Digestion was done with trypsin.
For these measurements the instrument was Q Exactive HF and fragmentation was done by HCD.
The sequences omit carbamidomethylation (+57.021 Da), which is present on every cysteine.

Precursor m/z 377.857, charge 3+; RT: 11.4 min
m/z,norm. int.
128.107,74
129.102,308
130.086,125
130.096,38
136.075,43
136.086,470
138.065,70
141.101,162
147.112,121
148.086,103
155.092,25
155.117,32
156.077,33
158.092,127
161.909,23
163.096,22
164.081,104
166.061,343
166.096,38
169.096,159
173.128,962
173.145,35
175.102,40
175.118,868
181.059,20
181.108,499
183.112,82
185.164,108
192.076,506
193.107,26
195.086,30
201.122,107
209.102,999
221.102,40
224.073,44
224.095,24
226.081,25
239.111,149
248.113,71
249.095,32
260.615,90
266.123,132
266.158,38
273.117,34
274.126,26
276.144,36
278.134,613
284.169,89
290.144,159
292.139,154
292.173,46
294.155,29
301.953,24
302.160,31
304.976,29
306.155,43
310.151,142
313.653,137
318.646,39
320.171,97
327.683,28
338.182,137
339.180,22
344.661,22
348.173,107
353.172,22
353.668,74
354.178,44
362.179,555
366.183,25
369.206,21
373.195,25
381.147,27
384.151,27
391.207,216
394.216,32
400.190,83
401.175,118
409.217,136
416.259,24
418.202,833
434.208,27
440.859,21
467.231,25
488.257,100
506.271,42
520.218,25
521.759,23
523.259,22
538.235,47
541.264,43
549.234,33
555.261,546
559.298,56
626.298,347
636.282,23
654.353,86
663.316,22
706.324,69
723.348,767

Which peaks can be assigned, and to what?
175.118 -> y1 | 290.144 -> y2 | 418.202 -> y3 | 555.261 -> y4 | 278.134 -> y4++ | 626.298 -> y5 | 313.653 -> y5++ | 723.348 -> y6 | 362.179 -> y6++ | 354.178 -> y9+++ | 209.102 -> b2 | 310.151 -> b3 | 409.217 -> b4 | 506.271 -> b5 | 158.092 -> y1-NH3 | 273.117 -> y2-NH3 | 400.190 -> y3-H2O | 401.175 -> y3-NH3 | 538.235 -> y4-NH3 | 706.324 -> y6-NH3 | 353.172 -> y6-H2O++ | 353.668 -> y6-NH3++ | 521.759 -> y9-H2O++ | 292.139 -> b3-H2O | 391.207 -> b4-H2O | 488.257 -> b5-H2O | 559.298 -> b6-H2O | 181.108 -> a2 | 141.101 -> int PA-CO | 169.096 -> int PA | 173.128 -> int TV-CO | 183.112 -> int TV-H2O | 201.122 -> int TV | 221.102 -> int HT-H2O | 239.111 -> int HT | 266.123 -> int HQ | 306.155 -> int PAH | 320.171 -> int HTV-H2O | 338.182 -> int HTV | 381.147 -> int HQD

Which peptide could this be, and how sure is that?
AHTVPAHQDR (prob. 99%)